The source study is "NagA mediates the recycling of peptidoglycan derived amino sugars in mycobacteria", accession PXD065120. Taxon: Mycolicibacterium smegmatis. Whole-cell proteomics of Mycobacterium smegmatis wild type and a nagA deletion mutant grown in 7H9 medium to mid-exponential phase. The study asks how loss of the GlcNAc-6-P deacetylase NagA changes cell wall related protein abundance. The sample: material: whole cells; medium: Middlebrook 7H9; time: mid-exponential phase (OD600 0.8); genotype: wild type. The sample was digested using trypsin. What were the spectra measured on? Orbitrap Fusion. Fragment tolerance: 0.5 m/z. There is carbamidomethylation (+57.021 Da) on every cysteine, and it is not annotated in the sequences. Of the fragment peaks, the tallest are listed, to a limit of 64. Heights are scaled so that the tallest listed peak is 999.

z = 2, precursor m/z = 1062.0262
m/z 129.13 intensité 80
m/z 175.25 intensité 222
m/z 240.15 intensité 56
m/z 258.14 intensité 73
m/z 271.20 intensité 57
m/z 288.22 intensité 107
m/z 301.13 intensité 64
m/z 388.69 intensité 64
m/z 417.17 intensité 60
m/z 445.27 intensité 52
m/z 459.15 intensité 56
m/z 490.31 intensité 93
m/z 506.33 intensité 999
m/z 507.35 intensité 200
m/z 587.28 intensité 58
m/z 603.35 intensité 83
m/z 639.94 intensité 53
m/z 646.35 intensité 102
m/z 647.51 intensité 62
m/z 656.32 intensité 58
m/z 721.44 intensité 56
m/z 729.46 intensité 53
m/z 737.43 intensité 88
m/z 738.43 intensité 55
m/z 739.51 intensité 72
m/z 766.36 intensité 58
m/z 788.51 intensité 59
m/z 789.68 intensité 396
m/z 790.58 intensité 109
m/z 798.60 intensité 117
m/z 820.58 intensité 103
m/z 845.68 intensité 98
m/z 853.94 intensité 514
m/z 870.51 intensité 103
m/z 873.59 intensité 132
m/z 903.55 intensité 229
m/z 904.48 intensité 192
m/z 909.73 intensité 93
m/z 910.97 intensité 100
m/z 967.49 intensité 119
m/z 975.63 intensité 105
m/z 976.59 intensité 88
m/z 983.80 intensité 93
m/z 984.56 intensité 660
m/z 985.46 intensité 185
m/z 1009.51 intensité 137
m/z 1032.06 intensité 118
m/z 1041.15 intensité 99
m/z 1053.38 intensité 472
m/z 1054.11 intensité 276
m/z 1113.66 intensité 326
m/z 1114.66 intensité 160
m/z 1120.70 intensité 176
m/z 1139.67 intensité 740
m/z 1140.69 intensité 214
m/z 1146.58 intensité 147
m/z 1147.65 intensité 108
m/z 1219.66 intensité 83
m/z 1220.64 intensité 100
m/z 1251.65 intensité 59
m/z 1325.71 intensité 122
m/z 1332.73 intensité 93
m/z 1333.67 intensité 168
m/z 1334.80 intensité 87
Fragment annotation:
* 175.25 = y1 +R
* 445.27 = y5
* 729.46 = y7 +HF
* 984.56 = y10 +APS
* 1325.71 = y13 +PED
* 853.94 = y16²⁺ +KPR
* 288.22 = b3 +GMV
* 417.17 = b4 +E
* 798.60 = b7 +KPR
* 1139.67 = b10 +PED
* 909.73 = y17-H2O²⁺
* 271.20 = b3-NH3
* 1053.38 = prec-H2O²⁺
* 985.46 = y10 13C
* 1140.69 = b10 13C
Top candidate: GMVEKPRPEDAPSHFAAAGR (confidence 99%)
Modified residues: none | From protein: UTP--glucose-1-phosphate uridylyltransferase (galU, I7G7R7) | Taxon: Mycolicibacterium smegmatis | Precursor neutral mass: 2122.038 Da | Order taken from the database: G1-V3, K5-R7, P8-D10, A11-S13, H14-F15, A16-G19